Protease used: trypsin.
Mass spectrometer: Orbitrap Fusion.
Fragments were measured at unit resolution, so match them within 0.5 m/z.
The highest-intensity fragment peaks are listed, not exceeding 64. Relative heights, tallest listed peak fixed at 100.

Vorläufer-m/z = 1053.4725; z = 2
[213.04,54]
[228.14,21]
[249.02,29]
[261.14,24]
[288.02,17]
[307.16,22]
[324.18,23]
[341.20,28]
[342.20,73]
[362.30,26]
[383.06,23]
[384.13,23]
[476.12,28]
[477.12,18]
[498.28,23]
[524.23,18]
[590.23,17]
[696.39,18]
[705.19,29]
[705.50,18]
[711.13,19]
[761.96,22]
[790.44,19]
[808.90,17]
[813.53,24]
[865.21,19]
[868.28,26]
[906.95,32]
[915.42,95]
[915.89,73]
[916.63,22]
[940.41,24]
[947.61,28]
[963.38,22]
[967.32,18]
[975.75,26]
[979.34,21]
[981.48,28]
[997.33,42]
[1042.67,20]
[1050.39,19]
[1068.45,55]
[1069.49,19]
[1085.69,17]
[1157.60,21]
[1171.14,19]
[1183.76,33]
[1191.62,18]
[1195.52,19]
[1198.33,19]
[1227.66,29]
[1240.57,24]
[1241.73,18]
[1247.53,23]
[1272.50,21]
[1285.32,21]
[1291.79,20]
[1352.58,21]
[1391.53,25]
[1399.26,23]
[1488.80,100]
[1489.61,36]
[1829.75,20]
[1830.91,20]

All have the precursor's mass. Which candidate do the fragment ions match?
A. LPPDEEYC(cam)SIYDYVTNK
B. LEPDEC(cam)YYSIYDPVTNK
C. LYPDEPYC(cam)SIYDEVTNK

It is C, LYPDEPYC(cam)SIYDEVTNK.

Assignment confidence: 99%
Marked peaks:
249.02	a2
261.14	y2
362.30	y3
590.23	y5
696.39	y11^2
705.19	y6
868.28	y7
915.42	y15^2
963.38	y8-H2O
981.48	y8
997.33	y16^2
1050.39	y9-H2O
1068.45	y9
1069.49	y9 isotope
1391.53	y11
1488.80	y12
1489.61	y12 isotope
1829.75	y15
1830.91	y15 isotope